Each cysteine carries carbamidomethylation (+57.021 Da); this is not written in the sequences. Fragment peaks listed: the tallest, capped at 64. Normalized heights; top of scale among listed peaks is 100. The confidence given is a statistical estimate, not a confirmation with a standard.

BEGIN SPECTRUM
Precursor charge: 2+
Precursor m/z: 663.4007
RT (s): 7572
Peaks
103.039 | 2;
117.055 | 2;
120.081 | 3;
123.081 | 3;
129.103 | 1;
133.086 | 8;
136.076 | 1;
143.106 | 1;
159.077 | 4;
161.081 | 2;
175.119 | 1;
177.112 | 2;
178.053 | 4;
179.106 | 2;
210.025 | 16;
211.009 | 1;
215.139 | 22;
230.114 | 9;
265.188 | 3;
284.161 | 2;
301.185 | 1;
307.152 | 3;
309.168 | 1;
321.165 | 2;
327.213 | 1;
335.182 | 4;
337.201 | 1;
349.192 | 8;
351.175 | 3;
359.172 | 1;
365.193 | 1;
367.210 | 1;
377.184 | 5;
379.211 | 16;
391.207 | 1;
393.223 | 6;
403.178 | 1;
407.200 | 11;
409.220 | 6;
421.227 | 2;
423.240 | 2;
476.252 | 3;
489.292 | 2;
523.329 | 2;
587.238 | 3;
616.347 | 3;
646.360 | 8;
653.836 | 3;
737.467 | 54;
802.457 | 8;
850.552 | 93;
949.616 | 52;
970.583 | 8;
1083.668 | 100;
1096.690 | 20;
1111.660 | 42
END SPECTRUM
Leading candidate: TGAFVLGRPVLPV 0.99
Monoisotopic mass: 1324.7867 Da
Organism: Chlamydomonas reinhardtii
Precursor neutral mass: 1324.787 Da
Peptide ends: one end was not made by the enzyme
Peak assignments:
120.081,immonium F
159.077,b(2)
215.139,y(2)
230.114,b(3)
327.213,internal-LGR
359.172,b(4)-H2O
377.184,b(4)
393.223,b(8)-NH3 2+
476.252,b(5)
646.360,b(7)
737.467,y(7)
802.457,b(8)
850.552,y(8)
949.616,y(9)
1083.668,a(11)
1096.690,y(10)
1111.660,b(11)

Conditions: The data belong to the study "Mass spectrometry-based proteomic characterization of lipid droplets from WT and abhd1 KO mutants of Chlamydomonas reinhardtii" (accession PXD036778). The origin of the sample is Chlamydomonas reinhardtii. The peptides come from proteins digested with trypsin. Instrument of acquisition: Q Exactive HF.